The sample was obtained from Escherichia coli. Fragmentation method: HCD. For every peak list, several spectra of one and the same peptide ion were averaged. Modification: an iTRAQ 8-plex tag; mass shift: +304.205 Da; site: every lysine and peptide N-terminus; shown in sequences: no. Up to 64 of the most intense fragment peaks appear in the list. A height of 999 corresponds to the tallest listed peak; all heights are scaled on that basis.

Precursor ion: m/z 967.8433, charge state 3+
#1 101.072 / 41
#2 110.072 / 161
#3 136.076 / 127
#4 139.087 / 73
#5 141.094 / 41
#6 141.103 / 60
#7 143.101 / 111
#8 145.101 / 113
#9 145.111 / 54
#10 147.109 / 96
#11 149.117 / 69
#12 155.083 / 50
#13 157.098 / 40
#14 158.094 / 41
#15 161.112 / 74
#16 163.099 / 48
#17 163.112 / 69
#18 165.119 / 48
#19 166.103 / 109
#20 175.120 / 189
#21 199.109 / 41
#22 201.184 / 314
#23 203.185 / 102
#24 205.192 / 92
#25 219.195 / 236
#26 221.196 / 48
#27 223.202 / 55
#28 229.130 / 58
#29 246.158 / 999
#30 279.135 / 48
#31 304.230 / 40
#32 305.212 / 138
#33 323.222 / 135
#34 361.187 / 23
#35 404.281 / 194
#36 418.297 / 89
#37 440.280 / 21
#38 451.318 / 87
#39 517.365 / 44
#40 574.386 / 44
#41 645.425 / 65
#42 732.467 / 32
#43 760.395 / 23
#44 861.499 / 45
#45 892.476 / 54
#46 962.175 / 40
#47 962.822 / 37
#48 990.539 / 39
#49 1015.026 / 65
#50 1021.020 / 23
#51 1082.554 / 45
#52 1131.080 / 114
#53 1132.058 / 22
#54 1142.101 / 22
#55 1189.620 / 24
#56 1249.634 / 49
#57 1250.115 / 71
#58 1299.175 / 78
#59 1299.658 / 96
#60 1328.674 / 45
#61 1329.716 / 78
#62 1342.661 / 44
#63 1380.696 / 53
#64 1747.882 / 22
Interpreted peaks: y1 175.12; y2 246.16; y3 361.19; y8 760.40; y12 1189.62; y21 2+ 1021.02; y23 2+ 1142.10; y25 2+ 1249.63; b1 404.28; b4 732.47; b5 861.50; b6 990.54; b15 2+ 892.48; b17 2+ 1015.03; b24 2+ 1328.67; y1-NH3 158.09; y2-NH3 229.13; precursor-NH3 3+ 962.18; whole tag 305.21; y25 2+ M+1 1250.12
Match: VNTIEERPGGAANVAMNIASLGAN[Deamidated]AR [90%]
Elemental formula: C114[13C]7H205N38[15N]O41S
Share of listed intensity explained: 39%
Taxon: Escherichia coli